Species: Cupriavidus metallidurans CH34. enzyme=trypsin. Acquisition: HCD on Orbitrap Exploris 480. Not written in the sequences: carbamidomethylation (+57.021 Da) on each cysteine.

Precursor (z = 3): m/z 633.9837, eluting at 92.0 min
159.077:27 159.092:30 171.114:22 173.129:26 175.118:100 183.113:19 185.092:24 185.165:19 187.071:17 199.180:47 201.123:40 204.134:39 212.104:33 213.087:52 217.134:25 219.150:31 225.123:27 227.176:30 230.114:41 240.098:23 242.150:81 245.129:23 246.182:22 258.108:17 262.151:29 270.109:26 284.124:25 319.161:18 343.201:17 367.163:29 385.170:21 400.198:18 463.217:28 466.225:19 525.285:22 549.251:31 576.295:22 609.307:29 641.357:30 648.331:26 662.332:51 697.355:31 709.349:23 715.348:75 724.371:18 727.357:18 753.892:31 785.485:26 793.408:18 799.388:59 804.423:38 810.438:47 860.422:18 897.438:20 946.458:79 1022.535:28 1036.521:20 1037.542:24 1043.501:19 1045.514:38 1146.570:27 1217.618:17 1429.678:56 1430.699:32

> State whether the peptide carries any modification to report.
No reportable modification.

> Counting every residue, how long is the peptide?
Its length is 16 residues.

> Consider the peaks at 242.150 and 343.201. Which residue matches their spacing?
Delta = 101.051; match: threonine (T) (residue mass 101.048).

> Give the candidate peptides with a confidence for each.
LQTQPDATVFHLMQDR
Estimated probability: 99%

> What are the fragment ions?
y1 at 175.118, b2-NH3 at 225.123, b2 at 242.150, internal PDA at 284.124, b3 at 343.201, internal PDAT at 385.170, y6++ at 400.198, y4 at 549.251, y10++ at 609.307, y5 at 662.332, y12++ at 715.348, y6 at 799.388, y7 at 946.458, y8 at 1045.514, y9 at 1146.570, y10 at 1217.618, y12 at 1429.678

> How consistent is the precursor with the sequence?
Calc. m/z 633.9842, error -0.8 ppm.

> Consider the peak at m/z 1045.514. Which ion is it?
The annotation at m/z 1045.514 is y8, which stands for the last 8 residues (VFHLMQDR), charge 1+.

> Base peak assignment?
m/z 175.118: y1, the last residue (R), charge 1+.